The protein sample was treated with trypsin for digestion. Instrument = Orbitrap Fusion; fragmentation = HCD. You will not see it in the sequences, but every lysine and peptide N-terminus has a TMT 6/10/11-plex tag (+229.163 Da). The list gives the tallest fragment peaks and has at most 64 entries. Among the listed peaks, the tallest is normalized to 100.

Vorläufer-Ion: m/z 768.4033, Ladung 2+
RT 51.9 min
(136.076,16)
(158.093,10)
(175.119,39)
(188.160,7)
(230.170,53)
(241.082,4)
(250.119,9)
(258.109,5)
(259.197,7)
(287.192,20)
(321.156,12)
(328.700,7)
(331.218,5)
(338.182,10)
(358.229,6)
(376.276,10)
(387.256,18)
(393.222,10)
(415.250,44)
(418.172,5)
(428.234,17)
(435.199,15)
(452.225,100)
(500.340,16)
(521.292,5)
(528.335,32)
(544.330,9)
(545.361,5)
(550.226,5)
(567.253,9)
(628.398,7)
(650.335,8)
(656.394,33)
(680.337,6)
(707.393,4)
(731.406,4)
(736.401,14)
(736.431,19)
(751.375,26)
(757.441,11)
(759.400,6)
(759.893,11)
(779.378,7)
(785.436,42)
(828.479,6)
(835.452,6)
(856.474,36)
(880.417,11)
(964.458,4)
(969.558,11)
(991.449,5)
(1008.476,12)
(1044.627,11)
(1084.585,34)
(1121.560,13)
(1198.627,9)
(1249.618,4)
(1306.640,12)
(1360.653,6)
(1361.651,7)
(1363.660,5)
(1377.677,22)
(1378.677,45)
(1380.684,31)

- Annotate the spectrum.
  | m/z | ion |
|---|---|
| 175.12 | y1 |
| 338.18 | y2 |
| 452.23 | y3 |
| 567.25 | y4 |
| 680.34 | y5 |
| 751.38 | y6 |
| 880.42 | y7 |
| 1008.48 | y8 |
| 1121.56 | y9 |
| 1249.62 | y10 |
| 287.19 | b1 |
| 415.25 | b2 |
| 528.34 | b3 |
| 656.39 | b4 |
| 785.44 | b5 |
| 856.47 | b6 |
| 969.56 | b7 |
| 1084.59 | b8 |
| 1198.63 | b9 |
| 158.09 | y1-NH3 |
| 321.16 | y2-NH3 |
| 435.20 | y3-NH3 |
| 550.23 | y4-NH3 |
| 991.45 | y8-NH3 |
| 259.20 | a1 |
| 387.26 | a2 |
| 500.34 | a3 |
| 628.40 | a4 |
| 757.44 | a5 |
| 828.48 | a6 |
| 759.40 | parent-H2O 2+ |
| 759.89 | parent-NH3 2+ |
| 258.11 | internal QE |
| 136.08 | imm. Y |
| 230.17 | tag ion |

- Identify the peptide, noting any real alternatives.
  GQLQEALDNYR (0.99)

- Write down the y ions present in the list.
  y1, y2, y3, y4, y5, y6, y7, y8, y9 and y10.

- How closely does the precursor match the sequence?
  Theory gives m/z 768.4044; the error is then -1.4 ppm.

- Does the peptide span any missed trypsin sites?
  Missed cleavages: none.